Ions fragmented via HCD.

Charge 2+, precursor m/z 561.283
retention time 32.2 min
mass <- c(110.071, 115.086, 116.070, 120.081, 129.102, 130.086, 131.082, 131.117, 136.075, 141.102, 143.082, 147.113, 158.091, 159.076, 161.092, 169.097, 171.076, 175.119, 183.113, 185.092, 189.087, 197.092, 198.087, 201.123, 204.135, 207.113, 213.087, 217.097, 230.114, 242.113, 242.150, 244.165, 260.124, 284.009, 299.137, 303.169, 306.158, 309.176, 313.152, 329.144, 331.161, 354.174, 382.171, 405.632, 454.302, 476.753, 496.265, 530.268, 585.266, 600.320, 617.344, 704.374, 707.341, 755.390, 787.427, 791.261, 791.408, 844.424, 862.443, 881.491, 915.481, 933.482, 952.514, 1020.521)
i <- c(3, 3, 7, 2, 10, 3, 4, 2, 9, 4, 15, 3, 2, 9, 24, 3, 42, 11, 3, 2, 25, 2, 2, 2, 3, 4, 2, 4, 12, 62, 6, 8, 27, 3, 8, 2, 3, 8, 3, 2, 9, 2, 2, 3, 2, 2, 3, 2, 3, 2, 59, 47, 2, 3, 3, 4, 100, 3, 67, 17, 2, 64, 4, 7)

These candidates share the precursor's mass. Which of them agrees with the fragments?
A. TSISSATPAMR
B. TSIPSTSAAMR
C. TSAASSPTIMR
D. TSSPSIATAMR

It is C, TSAASSPTIMR. Matches among the b and y ions: 5 for A, 5 for B, 12 for C and 5 for D.

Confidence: 0.99
Ions assigned: y7 (791.408), y8 (862.443), y9 (933.482), b3-H2O (242.113), y5 (617.344), y6 (704.374), b2-H2O (171.076), b3 (260.124), b2 (189.087), a2 (161.092), internal AA (143.082), internal SAA (230.114), y1 (175.119), internal SA (159.076), b4 (331.161), y5++ (309.176), y10 (1020.521), internal SA-CO (131.082), y2 (306.158), b4-H2O (313.152), internal AA-CO (115.086), y1-NH3 (158.091), y5-NH3 (600.320), internal SP (185.092), a4 (303.169)